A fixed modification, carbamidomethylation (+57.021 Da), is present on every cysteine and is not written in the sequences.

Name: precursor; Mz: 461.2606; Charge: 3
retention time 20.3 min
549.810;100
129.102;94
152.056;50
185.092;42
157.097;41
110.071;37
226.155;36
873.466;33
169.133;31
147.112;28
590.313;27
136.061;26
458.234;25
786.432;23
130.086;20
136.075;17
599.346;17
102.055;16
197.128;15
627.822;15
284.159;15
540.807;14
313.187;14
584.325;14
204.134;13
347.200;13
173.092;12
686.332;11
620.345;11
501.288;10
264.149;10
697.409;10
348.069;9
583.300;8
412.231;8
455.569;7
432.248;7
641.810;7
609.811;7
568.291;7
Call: SPVPKSPVEEKGK
How sure: confident
Chemical formula: C61H104N16O20
Calculated monoisotopic mass: 1380.7613 Da
Precursor error: -0.9 ppm
From protein: Neurofilament medium polypeptide (NEFM, P07197)
Precursor neutral mass: 1380.760 Da
Order not shown by the fragments: E9-K11
Explained peaks:
549.810;100 y(10)^2+
129.102;94 y(1)-H2O
152.056;50 unknown
185.092;42 b(2)
157.097;41 a(2)
110.071;37 unknown
226.155;36 internal PK
873.466;33 y(8)
169.133;31 internal PV-CO
147.112;28 y(1)
590.313;27 y(5)
136.061;26 unknown
458.234;25 unknown
786.432;23 y(7)
130.086;20 y(1)-NH3
136.075;17 unknown
599.346;17 y(11)^2+
102.055;16 Imm-E
197.128;15 internal PV
627.822;15 unknown
284.159;15 b(3)
540.807;14 y(10)-H2O^2+
313.187;14 internal PKS
584.325;14 unknown
204.134;13 y(2)
347.200;13 b(7)^2+
173.092;12 unknown
686.332;11 unknown
620.345;11 unknown
501.288;10 y(9)^2+
264.149;10 unknown
697.409;10 unknown
348.069;9 unknown
583.300;8 unknown
412.231;8 unknown
455.569;7 unknown
432.248;7 y(12)^3+
641.810;7 unknown
609.811;7 unknown
568.291;7 unknown
Likely interfering peptide: RVDSPMLSRHGK, 3+, precursor 461.58. Ions: 458.234 is b(4); 584.325 is y(5); 686.332 is b(6); 697.409 is y(6)

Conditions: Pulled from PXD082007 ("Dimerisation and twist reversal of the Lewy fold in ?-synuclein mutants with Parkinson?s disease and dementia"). Sample source (organism): Homo sapiens. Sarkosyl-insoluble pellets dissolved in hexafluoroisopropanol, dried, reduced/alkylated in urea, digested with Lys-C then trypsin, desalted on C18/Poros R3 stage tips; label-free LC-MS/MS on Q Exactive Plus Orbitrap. Experimental condition: material: brain; extract: sarkosyl-insoluble fraction; method: label-free LC-MS/MS, Q Exactive Plus. Digestion enzyme: trypsin. Fragmentation technique: HCD.